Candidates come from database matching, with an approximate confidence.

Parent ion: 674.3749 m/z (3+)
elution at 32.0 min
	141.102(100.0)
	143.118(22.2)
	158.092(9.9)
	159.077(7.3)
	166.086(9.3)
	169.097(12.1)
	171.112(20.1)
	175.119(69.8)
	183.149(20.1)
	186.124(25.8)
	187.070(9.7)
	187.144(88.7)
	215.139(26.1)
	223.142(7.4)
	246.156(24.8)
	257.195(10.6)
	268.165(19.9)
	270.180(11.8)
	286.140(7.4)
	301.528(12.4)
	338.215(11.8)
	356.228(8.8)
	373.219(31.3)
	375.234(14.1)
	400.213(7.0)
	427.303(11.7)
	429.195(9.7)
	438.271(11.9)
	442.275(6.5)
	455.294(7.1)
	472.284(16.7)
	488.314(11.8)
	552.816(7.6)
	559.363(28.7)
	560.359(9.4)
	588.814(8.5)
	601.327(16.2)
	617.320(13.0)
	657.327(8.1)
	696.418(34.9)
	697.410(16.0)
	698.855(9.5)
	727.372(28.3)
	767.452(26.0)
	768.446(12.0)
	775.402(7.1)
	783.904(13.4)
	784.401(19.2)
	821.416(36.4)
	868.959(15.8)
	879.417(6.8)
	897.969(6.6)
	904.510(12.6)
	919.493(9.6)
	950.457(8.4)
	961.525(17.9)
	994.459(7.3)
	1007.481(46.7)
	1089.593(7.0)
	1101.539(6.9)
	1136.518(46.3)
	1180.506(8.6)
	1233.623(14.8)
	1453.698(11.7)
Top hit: (+57.02)-KVAVIGYGSQGHAHALSLR
How sure: favoured, 75%
Could also be: K(+57.02)VAVIGYGSQGHAHALSLR - outside chance, 15%
Too few site-determining ions to place the modification firmly.
Species: Streptomyces peucetius
Precursor neutral mass: 2020.103 Da
Peak assignments for the first candidate: {"158.09": "y1-NH3", "175.12": "y1", "186.12": "b1", "257.20": "a2", "268.17": "b2-NH3", "270.18": "int(VAV)", "338.22": "b3-H2O", "356.23": "b3", "375.23": "y3", "427.30": "a4", "438.27": "b4-NH3", "455.29": "b4", "488.31": "y4", "559.36": "y5", "588.81": "y11++", "617.32": "y12++", "696.42": "y6", "698.86": "y13++", "727.37": "y14++", "767.45": "y7", "775.40": "y15-NH3++", "783.90": "y15++", "784.40": "y15++ M+1", "868.96": "y17++", "904.51": "y8", "961.53": "y9", "1089.59": "y10", "1233.62": "y12"}

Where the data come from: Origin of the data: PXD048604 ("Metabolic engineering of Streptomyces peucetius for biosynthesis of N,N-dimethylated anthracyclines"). Organism: Streptomyces peucetius subsp. caesius. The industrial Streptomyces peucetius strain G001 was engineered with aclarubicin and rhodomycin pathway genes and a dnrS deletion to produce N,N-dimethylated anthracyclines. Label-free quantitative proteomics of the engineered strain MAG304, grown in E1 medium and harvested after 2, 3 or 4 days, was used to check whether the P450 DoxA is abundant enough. The protein sample was treated with trypsin for digestion. Note that the data were acquired on Q Exactive HF with HCD fragmentation.